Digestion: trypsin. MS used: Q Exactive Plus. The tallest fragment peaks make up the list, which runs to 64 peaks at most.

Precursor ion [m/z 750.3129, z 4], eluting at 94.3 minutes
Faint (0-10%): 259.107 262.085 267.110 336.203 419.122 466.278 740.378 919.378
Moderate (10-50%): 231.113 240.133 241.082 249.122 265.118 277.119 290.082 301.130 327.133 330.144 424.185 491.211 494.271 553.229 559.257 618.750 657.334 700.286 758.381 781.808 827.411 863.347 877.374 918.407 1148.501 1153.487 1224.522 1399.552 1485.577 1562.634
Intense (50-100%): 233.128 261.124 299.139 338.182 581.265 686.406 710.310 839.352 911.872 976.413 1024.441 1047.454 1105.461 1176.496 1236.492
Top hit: GTVVHYTC[Carbamidomethyl]EEPYYYMEHEEGGEYR (confidence 99%)
PTMs: carbamidomethylation on C8
Chemical formula: C132H180N32O45S2
Precursor error: +0.1 ppm
Matched intensity: 78%
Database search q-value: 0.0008
Measured neutral mass: 2997.222 Da
Peptide ends: one end was not made by the enzyme
Residues whose order the peaks leave open: G1-H5, G20-E22, Y23-R24
Annotation: 233.13: int(PY-28) | 240.13: b3-18 | 261.12: int(PY) | 262.09: int(TC[Carbamidomethyl]) | 265.12: int(YT) | 267.11: int(EH) | 290.08: int(C[Carbamidomethyl]E) | 299.14: int(YY-28) | 301.13: int(HY) | 327.13: int(YY) | 336.20: int(VVH) | 338.18: y2 | 419.12: int(C[Carbamidomethyl]EE) | 424.19: int(PYY) | 466.28: a5 | 494.27: b5 | 553.23: y9^2 | 581.27: y5 | 618.75: y10^2 | 657.33: b6 | 700.29: y11^2 | 710.31: y6 | 740.38: b7-18 | 758.38: b7 | 781.81: y12^2 | 839.35: y7 | 863.35: y13^2 | 911.87: y14^2 | 918.41: b8 | 976.41: y8 | 1047.45: b9 | 1105.46: y9 | 1148.50: a10 | 1176.50: b10 | 1236.49: y10 | 1399.55: y11 | 1562.63: y12